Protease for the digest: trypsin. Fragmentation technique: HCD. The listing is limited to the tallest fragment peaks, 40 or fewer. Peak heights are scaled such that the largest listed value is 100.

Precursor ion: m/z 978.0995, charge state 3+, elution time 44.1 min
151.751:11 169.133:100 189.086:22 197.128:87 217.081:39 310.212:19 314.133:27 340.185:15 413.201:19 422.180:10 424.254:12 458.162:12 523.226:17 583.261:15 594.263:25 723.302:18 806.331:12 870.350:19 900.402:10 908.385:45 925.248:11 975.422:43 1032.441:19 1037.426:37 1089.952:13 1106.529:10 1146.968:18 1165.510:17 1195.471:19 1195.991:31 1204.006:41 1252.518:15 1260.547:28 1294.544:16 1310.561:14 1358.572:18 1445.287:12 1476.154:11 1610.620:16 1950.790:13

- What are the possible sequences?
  {"SEPVINNDNPLESNDEKEGQEATC[+57.0215]SR": "very strong"}

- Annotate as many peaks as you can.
  169.133 [int. PV-CO] | 189.086 [a(2)] | 197.128 [int. PV] | 217.081 [b(2)] | 310.212 [int. PVI] | 314.133 [b(3)] | 340.185 [int. PLE] | 413.201 [b(4)] | 422.180 [y(3)] | 424.254 [int. PVIN] | 458.162 [int. NNDN] | 523.226 [y(4)] | 583.261 [y(10)^2+] | 594.263 [y(5)] | 723.302 [y(6)] | 870.350 [y(15)^2+] | 908.385 [y(8)] | 975.422 [y(17)^2+] | 1032.441 [y(18)^2+] | 1037.426 [y(9)] | 1089.952 [y(19)^2+] | 1146.968 [y(20)^2+] | 1165.510 [y(10)] | 1195.471 [y(21)-NH3^2+] | 1204.006 [y(21)^2+] | 1260.547 [y(22)^2+] | 1294.544 [y(11)]

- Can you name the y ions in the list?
  y3, y4, y5, y6, y8, y9, y10, y11, y15, y17, y18, y19, y20, y21 and y22.

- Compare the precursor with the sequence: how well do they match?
  m/z (calc) = 978.1002; error = -0.7 ppm.

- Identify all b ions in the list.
  b2, b3 and b4.